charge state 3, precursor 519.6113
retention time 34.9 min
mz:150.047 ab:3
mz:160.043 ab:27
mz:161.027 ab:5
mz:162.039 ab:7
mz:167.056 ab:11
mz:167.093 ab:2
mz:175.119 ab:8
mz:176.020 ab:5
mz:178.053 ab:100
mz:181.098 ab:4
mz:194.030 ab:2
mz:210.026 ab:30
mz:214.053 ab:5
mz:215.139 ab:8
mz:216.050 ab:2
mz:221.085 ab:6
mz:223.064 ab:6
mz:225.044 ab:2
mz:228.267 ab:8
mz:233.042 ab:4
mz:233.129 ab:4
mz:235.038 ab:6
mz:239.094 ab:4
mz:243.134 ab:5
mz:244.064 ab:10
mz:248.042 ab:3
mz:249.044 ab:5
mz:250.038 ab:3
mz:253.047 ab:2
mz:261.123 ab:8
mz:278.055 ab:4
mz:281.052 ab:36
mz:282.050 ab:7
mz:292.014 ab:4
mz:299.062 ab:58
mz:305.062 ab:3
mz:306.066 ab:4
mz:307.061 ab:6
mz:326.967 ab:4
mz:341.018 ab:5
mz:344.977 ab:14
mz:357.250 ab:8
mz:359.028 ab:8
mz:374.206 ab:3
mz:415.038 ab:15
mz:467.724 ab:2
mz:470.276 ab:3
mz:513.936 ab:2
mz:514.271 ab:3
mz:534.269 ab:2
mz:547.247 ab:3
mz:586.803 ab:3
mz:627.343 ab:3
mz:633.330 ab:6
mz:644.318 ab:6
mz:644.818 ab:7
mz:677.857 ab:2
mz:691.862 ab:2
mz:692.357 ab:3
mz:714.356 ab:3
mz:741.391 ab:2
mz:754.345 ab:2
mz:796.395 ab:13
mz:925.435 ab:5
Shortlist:
- IRDLENLRENER (prob. 0.90)
PTMs: none
Molecular formula: C63H109N23O23
Error: +3.5 ppm
Intensity explained: 8%
What each peak is: 175.119: y1; 644.818: y10++ isotope; 644.318: y10++; 514.271: p-NH3+++ isotope; 586.803: y9++; 627.343: b5; 692.357: b11++ isotope; 547.247: y4; 691.862: b11++; 513.936: p-NH3+++; 741.391: b6

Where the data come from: The sample was taken from Temnothorax nylanderi. Protease: trypsin. Precursors were fragmented using HCD; instrument: Q Exactive HF.